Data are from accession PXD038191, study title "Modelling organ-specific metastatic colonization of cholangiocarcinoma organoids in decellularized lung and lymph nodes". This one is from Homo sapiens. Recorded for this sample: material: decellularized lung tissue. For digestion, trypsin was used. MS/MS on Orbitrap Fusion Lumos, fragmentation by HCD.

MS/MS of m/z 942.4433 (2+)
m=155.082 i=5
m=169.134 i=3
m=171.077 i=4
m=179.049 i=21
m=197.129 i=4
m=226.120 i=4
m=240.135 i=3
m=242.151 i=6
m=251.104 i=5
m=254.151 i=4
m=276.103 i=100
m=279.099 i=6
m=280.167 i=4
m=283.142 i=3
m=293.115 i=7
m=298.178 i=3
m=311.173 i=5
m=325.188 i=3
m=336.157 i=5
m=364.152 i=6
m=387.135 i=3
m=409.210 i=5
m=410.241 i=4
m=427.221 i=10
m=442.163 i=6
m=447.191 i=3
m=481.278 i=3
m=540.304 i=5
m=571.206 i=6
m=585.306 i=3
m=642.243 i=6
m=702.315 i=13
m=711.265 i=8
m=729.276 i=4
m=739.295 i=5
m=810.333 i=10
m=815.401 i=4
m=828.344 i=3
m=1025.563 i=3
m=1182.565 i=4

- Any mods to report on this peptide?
  The answer is yes: carbamidomethylation on C16.

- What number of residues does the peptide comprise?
  16 residues long.

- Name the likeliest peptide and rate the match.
  DYYEASVLQLPVTEPC[Carbamidomethyl] (high, 99%)

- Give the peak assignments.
  internal PV-CO	169.134
y1	179.049
internal PV	197.129
internal LQ	242.151
a2	251.104
y2	276.103
b2	279.099
internal PVT-H2O	280.167
internal YE	293.115
internal PVT	298.178
internal YEA	364.152
y3-H2O	387.135
internal PVTE	427.221
b3	442.163
b4	571.206
b5	642.243
y6	702.315
b6-H2O	711.265
b6	729.276
b7-H2O	810.333
y7	815.401
b7	828.344
b10	1182.565

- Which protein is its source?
  Laminin subunit alpha-3 (LAMA3, Q16787), residues 866 to 881.

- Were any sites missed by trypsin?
  No missed sites.

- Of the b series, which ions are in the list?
  b2, b3, b4, b5, b6, b7 and b10.